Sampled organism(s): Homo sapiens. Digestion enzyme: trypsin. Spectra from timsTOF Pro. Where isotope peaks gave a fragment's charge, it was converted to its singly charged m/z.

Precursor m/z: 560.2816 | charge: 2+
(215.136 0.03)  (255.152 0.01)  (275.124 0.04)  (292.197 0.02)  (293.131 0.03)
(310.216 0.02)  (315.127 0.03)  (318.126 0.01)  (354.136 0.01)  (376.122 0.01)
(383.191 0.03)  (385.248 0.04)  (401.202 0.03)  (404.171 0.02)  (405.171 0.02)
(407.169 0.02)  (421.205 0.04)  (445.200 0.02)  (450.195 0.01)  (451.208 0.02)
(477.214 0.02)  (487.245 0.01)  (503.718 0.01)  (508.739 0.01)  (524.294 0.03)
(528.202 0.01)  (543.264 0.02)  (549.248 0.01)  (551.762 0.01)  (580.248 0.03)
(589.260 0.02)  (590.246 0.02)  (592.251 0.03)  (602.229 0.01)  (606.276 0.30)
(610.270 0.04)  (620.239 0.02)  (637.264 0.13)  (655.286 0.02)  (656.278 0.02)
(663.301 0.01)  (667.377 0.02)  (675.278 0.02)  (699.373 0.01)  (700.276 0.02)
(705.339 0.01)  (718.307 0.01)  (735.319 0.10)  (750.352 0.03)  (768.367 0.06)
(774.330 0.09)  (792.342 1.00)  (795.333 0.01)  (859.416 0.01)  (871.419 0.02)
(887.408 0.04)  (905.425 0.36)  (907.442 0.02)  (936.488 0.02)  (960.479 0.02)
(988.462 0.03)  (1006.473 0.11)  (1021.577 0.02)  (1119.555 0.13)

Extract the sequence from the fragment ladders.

The neutral mass is 1118.549 Da for the 2+ precursor at m/z 560.2816.

y fragments, read from the C-terminus, starting with one water and one proton (19.018):
y2 293.131: +274.113 = a mass that would fit H + H
y4 549.248: +256.117 = a mass that would fit Q + Q
y5 606.276: +57.028 = G
y6 735.319: +129.043 = E
y7 792.342: +57.023 = G
y8 905.425: +113.083 = L/I
y9 1006.473: +101.048 = T
Mass difference, last y ion to MH+: 113.08 = L/I

Take a proton (1.007) as the start and read the b series from the N-terminus:
b2 215.136: +214.129 = a mass that would fit L/I + T
b4 385.248: +170.112 = a mass that would fit A + V, or G + L/I
b? 699.373: +314.125 = a mass that would fit Q + W
From the last b ion to the whole peptide (MH+, less water): 402.17 = unidentified residues

b 699.373 plus y 549.248 differs from the neutral mass plus two protons by 128.06 = Q
b 699.373 plus y 293.131 differs from the neutral mass plus two protons by 128.06 = Q

What the steps support is LTLGEGQQ[274.113]; they leave the rest open. Any L could be I.

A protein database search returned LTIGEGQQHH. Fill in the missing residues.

Gap 274.113 -> HH (274.118)
Its calculated mass is 1118.547 Da, and the precursor gives 1118.549.

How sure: confident
Peak identities:
* 215.136 = b2
* 275.124 = y2-H2O
* 293.131 = y2
* 310.216 = b3-H2O
* 385.248 = b4
* 401.202 = internal-TIGE
* 404.171 = y3-NH3
* 451.208 = internal-GQQH
* 549.248 = y4
* 551.762 = p-NH3++
* 606.276 = y5
* 699.373 = b7
* 735.319 = y6
* 774.330 = y7-H2O
* 792.342 = y7
* 887.408 = y8-H2O
* 905.425 = y8
* 988.462 = y9-H2O
* 1006.473 = y9
* 1119.555 = p